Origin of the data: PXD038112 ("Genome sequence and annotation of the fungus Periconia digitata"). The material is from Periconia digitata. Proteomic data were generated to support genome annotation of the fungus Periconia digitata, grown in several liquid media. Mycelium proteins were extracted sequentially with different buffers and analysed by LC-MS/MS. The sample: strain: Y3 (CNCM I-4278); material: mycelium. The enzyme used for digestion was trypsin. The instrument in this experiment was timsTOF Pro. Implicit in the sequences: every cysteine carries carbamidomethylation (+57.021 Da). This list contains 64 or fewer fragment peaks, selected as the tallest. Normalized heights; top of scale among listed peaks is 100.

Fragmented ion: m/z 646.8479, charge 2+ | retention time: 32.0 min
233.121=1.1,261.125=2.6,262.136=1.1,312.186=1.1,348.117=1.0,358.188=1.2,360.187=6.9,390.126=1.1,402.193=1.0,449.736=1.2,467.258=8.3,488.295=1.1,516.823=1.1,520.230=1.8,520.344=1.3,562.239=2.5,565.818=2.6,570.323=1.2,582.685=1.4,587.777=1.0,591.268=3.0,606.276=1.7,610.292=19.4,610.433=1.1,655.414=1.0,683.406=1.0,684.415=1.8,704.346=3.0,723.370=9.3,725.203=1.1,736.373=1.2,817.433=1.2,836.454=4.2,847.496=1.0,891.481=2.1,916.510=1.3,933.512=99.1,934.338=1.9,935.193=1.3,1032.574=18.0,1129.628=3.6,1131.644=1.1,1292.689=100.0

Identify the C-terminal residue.
Arginine [R].

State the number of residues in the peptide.
Its length is 11 residues.

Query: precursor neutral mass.
By the relation M = (m/z − 1.00728) × 2, M is 1291.681 Da.

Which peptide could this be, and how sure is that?
YPVPLLGQYSR (secure, 99%)

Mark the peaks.
610.292  y5
723.370  y6
836.454  y7
933.512  y8
467.258  y8^2+
1032.574  y9
1129.628  y10
261.125  b2
360.187  b3
570.323  b5
683.406  b6
655.414  a6
1292.689  precursor
520.344  int(PVPLL)